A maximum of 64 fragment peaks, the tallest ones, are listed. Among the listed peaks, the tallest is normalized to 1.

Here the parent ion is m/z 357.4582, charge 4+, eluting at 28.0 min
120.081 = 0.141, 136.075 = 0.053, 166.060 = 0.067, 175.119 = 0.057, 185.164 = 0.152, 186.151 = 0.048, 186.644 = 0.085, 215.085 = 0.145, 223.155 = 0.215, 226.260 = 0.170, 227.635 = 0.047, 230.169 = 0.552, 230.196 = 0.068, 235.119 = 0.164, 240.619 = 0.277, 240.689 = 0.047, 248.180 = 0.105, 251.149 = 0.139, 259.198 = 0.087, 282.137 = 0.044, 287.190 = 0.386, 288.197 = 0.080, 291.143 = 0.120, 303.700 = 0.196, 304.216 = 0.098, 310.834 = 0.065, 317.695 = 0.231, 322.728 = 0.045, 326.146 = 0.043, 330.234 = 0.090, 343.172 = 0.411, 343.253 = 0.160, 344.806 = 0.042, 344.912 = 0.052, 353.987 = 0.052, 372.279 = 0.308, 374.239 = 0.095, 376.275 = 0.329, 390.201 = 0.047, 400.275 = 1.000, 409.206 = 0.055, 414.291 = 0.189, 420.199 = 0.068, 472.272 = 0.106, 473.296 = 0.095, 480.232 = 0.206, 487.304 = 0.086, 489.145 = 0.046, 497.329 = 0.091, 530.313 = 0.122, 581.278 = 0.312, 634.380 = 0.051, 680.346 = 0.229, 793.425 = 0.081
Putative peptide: [TMT6plex]-GIPHLVTHD[Dehydrated]AR - 90%
Mods: a TMT 6/10/11-plex tag on the N-terminus and dehydration on D9
Molecular formula: C61[13C]4H104N19[15N]O16
Monoisotopic mass: 1425.8044 Da
Mass error: -0.5 ppm
Bond coverage: 9 of 10
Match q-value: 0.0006
Measured neutral mass: 1425.804 Da
Order taken from the database: D9-A10
Peak assignments:
400.275  b2
230.169  whole tag
343.172  y3
287.190  b1
581.278  y5
372.279  a2
240.619  y4(2+)
317.695  b4(2+)
680.346  y6
223.155  internal HL-CO
480.232  y4
235.119  internal PH
251.149  internal HL
291.143  y5(2+)
374.239  b5(2+)
497.329  b3
259.198  a1
793.425  y7
310.834  y8(3+)
175.119  y1
634.380  b4
282.137  y5-H2O(2+)
326.146  y3-NH3

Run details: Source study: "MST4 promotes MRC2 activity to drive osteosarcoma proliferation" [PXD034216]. Sample organism: Homo sapiens. The sample: strain: SaOS-2; material: osteosarcoma cells; tmt mix: MST4 overexpression and empty vector control, three replicates each. Proteins were digested with trypsin. Instrument and fragmentation method: Orbitrap Fusion, HCD.